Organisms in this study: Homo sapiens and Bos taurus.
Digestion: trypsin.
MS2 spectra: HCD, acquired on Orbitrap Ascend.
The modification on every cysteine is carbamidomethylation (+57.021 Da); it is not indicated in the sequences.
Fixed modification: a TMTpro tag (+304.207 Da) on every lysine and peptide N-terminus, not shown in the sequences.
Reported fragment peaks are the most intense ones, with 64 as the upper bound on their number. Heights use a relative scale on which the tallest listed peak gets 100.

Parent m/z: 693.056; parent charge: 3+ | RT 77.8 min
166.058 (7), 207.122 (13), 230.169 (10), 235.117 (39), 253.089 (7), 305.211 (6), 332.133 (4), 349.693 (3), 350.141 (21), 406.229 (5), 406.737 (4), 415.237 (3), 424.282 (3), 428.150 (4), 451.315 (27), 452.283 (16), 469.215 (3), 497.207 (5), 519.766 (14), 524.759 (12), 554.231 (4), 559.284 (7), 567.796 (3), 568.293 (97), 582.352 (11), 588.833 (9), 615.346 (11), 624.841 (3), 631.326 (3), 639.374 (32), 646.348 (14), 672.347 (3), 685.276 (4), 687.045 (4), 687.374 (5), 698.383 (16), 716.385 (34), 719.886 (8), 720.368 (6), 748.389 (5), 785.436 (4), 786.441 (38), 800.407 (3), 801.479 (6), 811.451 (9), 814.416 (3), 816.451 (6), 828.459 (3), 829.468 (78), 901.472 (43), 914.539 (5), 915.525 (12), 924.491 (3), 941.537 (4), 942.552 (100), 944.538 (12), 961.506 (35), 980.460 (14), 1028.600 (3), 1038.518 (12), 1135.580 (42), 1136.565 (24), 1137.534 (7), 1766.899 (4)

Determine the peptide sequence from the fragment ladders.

Charge 3+ and m/z 693.056 put the neutral mass of the precursor at 2076.146 Da.

The y ladder begins at 19.018 (water plus a proton) and is read from the C-terminus:
y1 451.315: +432.297 = K(+304.21)
y2 582.352: +131.037 = M
y3 639.374: +57.022 = G
y4 786.441: +147.067 = F
y5 901.472: +115.031 = D
y6 1038.518: +137.046 = H
y7 1135.580: +97.062 = P
Taking the last y ion from MH+ leaves 941.57 = a gap that this step does not resolve

b-ion ladder, read starting at the N-terminus, from a single proton (1.007):
b1 452.283: +451.276 = F with the terminal +304.21
b2 615.346: +163.063 = Y
b3 716.385: +101.039 = T
b4 829.468: +113.083 = L/I
b5 942.552: +113.084 = L/I

The spectrum is assigned to FYTLIPHDFGMK, calculated mass 2076.136 Da. Caveat: nothing in these steps tells L from I.

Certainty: 0.90
Labelled peaks: 207.12 (internal-PH-CO), 235.12 (internal-PH), 253.09 (internal-HD), 305.21 (whole tag), 350.14 (internal-PHD), 424.28 (a1), 451.32 (y1), 452.28 (b1), 497.21 (internal-PHDF), 519.77 (y6++), 554.23 (internal-PHDFG), 559.28 (y7-H2O++), 568.29 (y7++), 582.35 (y2), 588.83 (b7++), 615.35 (b2), 624.84 (y8++), 639.37 (y3), 646.35 (b8++), 687.05 (p-H2O+++), 687.37 (p-NH3+++), 698.38 (b3-H2O), 716.39 (b3), 719.89 (b9++), 748.39 (b10++), 786.44 (y4), 801.48 (a4), 811.45 (b4-H2O), 829.47 (b4), 901.47 (y5), 942.55 (b5), 1038.52 (y6), 1135.58 (y7)